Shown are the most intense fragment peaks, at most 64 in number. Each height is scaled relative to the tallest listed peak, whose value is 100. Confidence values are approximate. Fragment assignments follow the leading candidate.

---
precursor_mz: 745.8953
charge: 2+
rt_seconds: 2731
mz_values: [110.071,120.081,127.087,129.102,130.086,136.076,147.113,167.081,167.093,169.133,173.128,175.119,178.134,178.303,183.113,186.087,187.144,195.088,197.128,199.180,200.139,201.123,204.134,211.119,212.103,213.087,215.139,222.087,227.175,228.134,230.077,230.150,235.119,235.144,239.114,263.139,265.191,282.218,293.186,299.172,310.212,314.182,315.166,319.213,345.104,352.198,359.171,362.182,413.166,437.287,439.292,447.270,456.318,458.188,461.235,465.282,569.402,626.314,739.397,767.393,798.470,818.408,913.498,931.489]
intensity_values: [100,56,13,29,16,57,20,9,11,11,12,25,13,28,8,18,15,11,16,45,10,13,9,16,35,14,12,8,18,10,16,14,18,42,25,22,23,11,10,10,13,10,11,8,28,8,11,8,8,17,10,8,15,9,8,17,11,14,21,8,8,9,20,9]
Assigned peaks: [(147.113, "y1 +K"), (204.134, "y2 +G"), (461.235, "y4 +EQ"), (263.139, "b2 +YV"), (129.102, "y1-H2O"), (130.086, "y1-NH3"), (314.182, "y3-H2O"), (315.166, "y3-NH3"), (235.144, "a2"), (136.076, "immonium Y")]
Interpretation: YVANILAGLDEQGK (prob. 60%); else something else (prob. 40%)
Precursor neutral mass: 1489.776 Da

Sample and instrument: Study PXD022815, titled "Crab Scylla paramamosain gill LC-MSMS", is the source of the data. Species: Scylla paramamosain. The peptides result from digestion with trypsin. Recorded with HCD fragmentation (instrument: Orbitrap Fusion Lumos).